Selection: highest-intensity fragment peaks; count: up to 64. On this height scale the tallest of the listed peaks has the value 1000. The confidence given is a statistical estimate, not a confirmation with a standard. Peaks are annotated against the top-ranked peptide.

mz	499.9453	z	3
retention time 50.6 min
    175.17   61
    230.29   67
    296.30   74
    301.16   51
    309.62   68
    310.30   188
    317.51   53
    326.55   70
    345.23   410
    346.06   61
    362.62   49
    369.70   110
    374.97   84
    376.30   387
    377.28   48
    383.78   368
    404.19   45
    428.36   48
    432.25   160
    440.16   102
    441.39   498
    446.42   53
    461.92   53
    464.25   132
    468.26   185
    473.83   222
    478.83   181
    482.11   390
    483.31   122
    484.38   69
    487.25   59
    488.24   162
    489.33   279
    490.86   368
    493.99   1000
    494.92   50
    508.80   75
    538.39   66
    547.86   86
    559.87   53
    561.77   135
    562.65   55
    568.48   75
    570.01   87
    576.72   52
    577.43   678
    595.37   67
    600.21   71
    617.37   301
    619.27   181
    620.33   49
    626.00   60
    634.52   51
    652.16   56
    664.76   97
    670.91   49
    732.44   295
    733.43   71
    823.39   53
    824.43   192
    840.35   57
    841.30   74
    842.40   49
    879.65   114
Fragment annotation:
ion	m/z
y1 +K(tmt)	376.30
y2 +I	489.33
y3 +Q	617.37
y4 +D	732.44
y5^2+ +F	440.16
y6^2+ +H	508.80
y7^2+ +H	577.43
b1 +(tmt)-D	345.23
b2 +H	482.11
b3 +H	619.27
b3^2+	310.30
b4^2+ +F	383.78
b5^2+ +D	441.39
b7^2+ +QI	561.77
b2-H2O	464.25
b7^3+ or b4-H2O^2+	374.97
p-H2O^3+	493.99
y1 iso1	377.28
b2 iso1	483.31
b3 iso1	620.33
y4 iso1	733.43
Shortlist:
#1 (tmt)-DHHFDQIK(tmt) (confidence 0.99)
Elemental formula: C62[13C]8H106N16[15N]2O18
Calculated monoisotopic mass: 1496.8142 Da
Share of listed intensity explained: 60%
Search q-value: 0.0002
Neutral mass: 1496.814 Da

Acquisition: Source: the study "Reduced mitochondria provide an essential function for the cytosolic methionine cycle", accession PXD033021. Organism of origin: Paratrimastix pyriformis. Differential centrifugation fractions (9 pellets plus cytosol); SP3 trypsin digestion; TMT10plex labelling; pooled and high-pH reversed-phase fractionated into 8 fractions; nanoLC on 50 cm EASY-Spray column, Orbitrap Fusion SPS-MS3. Recorded for this sample: material: cells; tmt channels: differential centrifugation subcellular fractions (LOPIT). Cleavage enzyme: trypsin. Instrument: Orbitrap Fusion, CID. Fragment masses are of low resolution, good to about 0.5 m/z.